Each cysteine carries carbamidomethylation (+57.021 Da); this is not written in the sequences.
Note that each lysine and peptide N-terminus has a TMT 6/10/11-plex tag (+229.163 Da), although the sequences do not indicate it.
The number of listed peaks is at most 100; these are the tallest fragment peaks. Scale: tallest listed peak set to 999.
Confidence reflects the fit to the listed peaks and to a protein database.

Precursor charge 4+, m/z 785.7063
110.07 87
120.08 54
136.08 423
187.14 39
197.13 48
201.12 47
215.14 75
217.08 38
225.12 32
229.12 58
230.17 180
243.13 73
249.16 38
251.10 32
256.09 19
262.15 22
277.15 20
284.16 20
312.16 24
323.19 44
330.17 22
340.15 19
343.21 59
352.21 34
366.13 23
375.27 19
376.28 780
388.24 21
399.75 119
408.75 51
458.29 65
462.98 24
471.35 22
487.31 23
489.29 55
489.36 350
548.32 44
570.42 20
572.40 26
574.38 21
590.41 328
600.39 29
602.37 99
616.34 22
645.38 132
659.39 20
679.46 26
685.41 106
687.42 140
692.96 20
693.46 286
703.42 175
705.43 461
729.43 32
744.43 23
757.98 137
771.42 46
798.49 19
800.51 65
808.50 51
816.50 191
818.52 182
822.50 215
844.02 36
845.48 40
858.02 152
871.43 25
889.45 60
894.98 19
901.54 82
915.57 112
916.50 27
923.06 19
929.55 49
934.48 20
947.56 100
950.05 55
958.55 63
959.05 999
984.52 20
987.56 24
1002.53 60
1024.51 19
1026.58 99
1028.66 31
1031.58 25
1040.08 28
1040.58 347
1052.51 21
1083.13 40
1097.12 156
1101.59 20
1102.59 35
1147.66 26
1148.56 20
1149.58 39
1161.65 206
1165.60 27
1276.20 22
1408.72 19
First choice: GTTITLVLKEEASDYLELDTIK (0.99)
PTMs: only the fixed ones
Calculated monoisotopic mass: 3138.7884 Da
Precursor error: +2.4 ppm
Intensity explained: 79%
Taxon: Mus musculus
Precursor neutral mass: 3138.796 Da
Residues the ladder does not order: G1-T2
Ions assigned: 376.28 [y1+] | 489.36 [y2+] | 590.41 [y3+] | 705.43 [y4+] | 818.52 [y5+] | 947.56 [y6+] | 388.24 [b2+] | 489.29 [b3+] | 602.37 [b4+] | 703.42 [b5+] | 816.50 [b6+] | 915.57 [b7+] | 1028.66 [b8+] | 693.46 [b9++] | 757.98 [b10++] | 822.50 [b11++] | 858.02 [b12++] | 901.54 [b13++] | 959.05 [b14++] | 1040.58 [b15++] | 1097.12 [b16++] | 1161.65 [b17++] | 471.35 [y2-H2O+] | 572.40 [y3-H2O+] | 687.42 [y4-H2O+] | 800.51 [y5-H2O+] | 929.55 [y6-H2O+] | 685.41 [b5-H2O+] | 798.49 [b6-H2O+] | 950.05 [b14-H2O++] | 1031.58 [b15-H2O++] | 574.38 [a4+] | 187.14 [int. TI-CO] | 197.13 [int. TI-H2O] | 201.12 [int. LD-CO] | 215.14 [int. TI] | 217.08 [int. DT] | 225.12 [int. LE-H2O] | 229.12 [int. LD] | 243.13 [int. LE] | 249.16 [int. YL-CO] | 277.15 [int. YL] | 312.16 [int. LDT-H2O] | 330.17 [int. LDT] | 366.13 [int. SDY] | 487.31 [int. KE] | 570.42 [int. VLK] | 600.39 [int. LKE] | 729.43 [int. LKEE] | 136.08 [imm. Y] | 230.17 [whole tag]

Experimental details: Sample source (organism): Mus musculus. Experimental condition: strain: C57BL/6N; sex: male and female mixed in TMT set. The protein sample was treated with trypsin for digestion. The mass spectrometer used was Orbitrap Exploris 240, with HCD as the fragmentation method.